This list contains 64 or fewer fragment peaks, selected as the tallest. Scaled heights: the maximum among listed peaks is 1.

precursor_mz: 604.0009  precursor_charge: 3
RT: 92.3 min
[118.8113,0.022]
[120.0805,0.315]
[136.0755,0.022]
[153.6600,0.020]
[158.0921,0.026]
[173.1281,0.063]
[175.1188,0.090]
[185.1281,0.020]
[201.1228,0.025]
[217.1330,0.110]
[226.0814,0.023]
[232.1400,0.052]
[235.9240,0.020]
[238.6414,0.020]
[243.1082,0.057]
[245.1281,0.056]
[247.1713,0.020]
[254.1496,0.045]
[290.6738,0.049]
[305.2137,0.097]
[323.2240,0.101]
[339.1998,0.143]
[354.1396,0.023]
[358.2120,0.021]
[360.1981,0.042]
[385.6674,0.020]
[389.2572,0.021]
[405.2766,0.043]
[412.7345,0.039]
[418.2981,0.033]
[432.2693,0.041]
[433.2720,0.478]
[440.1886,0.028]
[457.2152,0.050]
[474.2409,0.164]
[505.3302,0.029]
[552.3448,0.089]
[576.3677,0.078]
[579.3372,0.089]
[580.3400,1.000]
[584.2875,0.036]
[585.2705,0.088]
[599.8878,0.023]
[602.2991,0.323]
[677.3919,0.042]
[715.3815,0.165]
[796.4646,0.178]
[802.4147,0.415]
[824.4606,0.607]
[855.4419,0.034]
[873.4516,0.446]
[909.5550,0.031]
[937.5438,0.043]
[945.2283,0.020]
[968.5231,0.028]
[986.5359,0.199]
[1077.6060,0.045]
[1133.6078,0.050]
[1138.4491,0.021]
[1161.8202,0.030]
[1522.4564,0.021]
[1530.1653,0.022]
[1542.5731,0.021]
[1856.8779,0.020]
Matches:
* (+304.21)-QFPFLASIQNQGR 99%
Modifications: a TMTpro tag on the N-terminus | Molecular formula: C76[13C]7H129N21[15N]2O22 | Calculated monoisotopic mass: 1808.9858 Da | Matched intensity: 83% | Cleavages seen: 12 of 12 | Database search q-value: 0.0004 | Order taken from the database: none
Labelled peaks:
175.1188	y1 +R
232.1400	y2 +G
360.1981	y3 +Q
474.2409	y4 +N
602.2991	y5 +Q
715.3815	y6 +I
802.4147	y7 +S
873.4516	y8 +A
986.5359	y9 +L
1133.6078	y10 +F
433.2720	b1 +(+304.21)-Q
580.3400	b2 +F
677.3919	b3 +P
824.4606	b4 +F
937.5438	b5 +L
158.0921	y1-17
457.2152	y4-17
585.2705	y5-17
855.4419	y8-18
968.5231	y9-18
1077.6060	b7-18
405.2766	a1
552.3448	a2
796.4646	a4
909.5550	a5
173.1281	int SI-28
185.1281	int LA
201.1228	int SI
217.1330	int FP-28
243.1082	int QN
245.1281	int FP
358.2120	int PFL
120.0805	immonium F
305.2137	tag ion

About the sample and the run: Species: Homo sapiens. Protein cleavage by trypsin. Run on Orbitrap Exploris 480, fragmented with HCD.